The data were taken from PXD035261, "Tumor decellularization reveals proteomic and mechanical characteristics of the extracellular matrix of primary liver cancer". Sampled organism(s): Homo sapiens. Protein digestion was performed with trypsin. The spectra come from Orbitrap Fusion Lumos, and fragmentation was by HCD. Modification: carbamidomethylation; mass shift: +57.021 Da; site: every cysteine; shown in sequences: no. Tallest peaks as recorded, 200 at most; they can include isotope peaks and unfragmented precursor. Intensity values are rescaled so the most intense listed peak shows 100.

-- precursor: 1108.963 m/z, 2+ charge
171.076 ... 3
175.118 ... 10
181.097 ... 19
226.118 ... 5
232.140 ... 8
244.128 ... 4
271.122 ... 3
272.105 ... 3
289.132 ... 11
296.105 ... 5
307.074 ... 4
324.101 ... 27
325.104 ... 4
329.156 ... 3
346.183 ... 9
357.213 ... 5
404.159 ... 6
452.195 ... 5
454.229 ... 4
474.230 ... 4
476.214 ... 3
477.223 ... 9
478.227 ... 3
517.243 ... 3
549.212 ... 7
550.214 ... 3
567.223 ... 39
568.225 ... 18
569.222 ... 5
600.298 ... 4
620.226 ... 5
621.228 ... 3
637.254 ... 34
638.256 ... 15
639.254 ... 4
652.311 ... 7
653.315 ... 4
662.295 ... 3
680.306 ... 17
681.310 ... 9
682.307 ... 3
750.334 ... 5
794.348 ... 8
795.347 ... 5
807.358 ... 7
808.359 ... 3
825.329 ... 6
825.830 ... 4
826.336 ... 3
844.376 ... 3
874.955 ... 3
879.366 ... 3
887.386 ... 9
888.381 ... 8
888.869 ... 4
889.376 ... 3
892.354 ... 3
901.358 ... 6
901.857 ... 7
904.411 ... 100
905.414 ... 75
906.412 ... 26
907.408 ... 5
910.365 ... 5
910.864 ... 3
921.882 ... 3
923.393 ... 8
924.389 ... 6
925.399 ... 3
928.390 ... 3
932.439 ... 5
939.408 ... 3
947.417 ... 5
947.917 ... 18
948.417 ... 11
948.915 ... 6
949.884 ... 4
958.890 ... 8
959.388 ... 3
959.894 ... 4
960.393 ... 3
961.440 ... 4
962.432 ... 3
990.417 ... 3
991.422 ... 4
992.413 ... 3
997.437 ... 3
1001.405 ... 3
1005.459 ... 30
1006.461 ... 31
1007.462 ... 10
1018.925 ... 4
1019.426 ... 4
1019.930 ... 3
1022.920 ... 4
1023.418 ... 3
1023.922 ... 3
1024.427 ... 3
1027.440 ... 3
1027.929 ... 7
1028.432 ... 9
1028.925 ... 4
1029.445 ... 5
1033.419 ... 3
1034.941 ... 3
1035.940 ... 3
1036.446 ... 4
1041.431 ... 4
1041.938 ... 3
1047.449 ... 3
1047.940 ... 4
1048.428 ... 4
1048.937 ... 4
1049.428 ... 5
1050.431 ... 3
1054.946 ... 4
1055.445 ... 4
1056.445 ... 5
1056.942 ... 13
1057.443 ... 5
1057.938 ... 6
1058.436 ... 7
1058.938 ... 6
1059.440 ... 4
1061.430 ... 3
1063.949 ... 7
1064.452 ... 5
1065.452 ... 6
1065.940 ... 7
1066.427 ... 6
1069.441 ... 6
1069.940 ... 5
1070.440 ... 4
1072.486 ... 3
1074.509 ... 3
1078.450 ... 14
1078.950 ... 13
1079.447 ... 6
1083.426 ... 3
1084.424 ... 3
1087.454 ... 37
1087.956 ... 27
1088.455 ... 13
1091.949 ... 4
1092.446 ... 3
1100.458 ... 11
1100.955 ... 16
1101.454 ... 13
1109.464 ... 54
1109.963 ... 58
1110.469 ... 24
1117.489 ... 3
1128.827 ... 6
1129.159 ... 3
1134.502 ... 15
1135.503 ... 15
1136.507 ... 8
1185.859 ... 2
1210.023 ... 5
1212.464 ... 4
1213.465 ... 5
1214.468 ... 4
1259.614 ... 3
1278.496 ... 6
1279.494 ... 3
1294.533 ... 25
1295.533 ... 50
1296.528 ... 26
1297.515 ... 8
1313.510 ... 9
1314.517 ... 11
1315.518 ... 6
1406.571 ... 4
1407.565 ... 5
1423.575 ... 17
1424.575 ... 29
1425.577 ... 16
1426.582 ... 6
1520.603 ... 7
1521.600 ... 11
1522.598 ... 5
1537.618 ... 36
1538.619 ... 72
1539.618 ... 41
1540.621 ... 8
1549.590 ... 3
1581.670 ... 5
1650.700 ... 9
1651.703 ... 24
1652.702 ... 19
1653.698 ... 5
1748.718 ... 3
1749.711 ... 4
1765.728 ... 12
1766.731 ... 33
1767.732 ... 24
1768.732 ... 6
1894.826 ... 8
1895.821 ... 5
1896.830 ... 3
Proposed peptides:
1) YCKDINECETPGICMNGR (0.99)
Modified residues: only the fixed ones | Chemical formula: C88H141N27O32S4 | Bonds covered: 16 of 17 | Protein match: Fibrillin-1 (FBN1, P35555) | Protein's organism: Homo sapiens | Observed mass: 2215.911 Da | Residues whose order the peaks leave open: Y1-C2
Interpreted peaks: 175.12 [y1] | 232.14 [y2] | 244.13 [internal KD] | 289.13 [internal CK] | 296.11 [a2] | 324.10 [b2] | 325.10 [b2 13C] | 329.16 [y3-NH3] | 346.18 [y3] | 357.21 [internal KDI] | 404.16 [internal CKD] | 452.20 [b3] | 477.22 [y4] | 478.23 [y4 13C] | 517.24 [internal CKDI] | 549.21 [b4-H2O] | 550.21 [b4-H2O 13C] | 567.22 [b4] | 568.23 [b4 13C] | 620.23 [y5-NH3] | 621.23 [y5-NH3 13C] | 637.25 [y5] | 638.26 [y5 13C] | 639.25 [y5 13C2] | 652.31 [a5] | 653.32 [a5 13C] | 662.30 [b5-H2O] | 680.31 [b5] | 681.31 [b5 13C] | 682.31 [b5 13C2] | 750.33 [y6] | 794.35 [b6] | 795.35 [b6 13C] | 807.36 [y7] | 808.36 [y7 13C] | 887.39 [y8-NH3] | 904.41 [y8] | 905.41 [y8 13C] | 906.41 [y8 13C2] | 907.41 [y8 13C3] | 923.39 [b7] | 924.39 [b7 13C] | 925.40 [b7 13C2] | 947.42 [y16²⁺] | 1005.46 [y9] | 1006.46 [y9 13C] | 1007.46 [y9 13C2] | 1018.93 [y17-NH3²⁺] | 1019.43 [y17-NH3²⁺ 13C] | 1019.93 [y17-NH3²⁺ 13C2] | 1083.43 [b8] | 1084.42 [b8 13C] | 1100.46 [parent-NH3²⁺] | 1100.96 [parent-NH3²⁺ 13C] | 1101.45 [parent-NH3²⁺ 13C2] | 1134.50 [y10] | 1135.50 [y10 13C] | 1136.51 [y10 13C2] | 1212.46 [b9] | 1213.47 [b9 13C] | 1214.47 [b9 13C2] | 1294.53 [y11] | 1313.51 [b10] | 1314.52 [b10 13C] | 1315.52 [b10 13C2] | 1423.58 [y12] | 1424.58 [y12 13C] | 1425.58 [y12 13C2] | 1426.58 [y12 13C3] | 1520.60 [y13-NH3] | 1521.60 [y13-NH3 13C] | 1522.60 [y13-NH3 13C2] | 1537.62 [y13] | 1650.70 [y14] | 1765.73 [y15]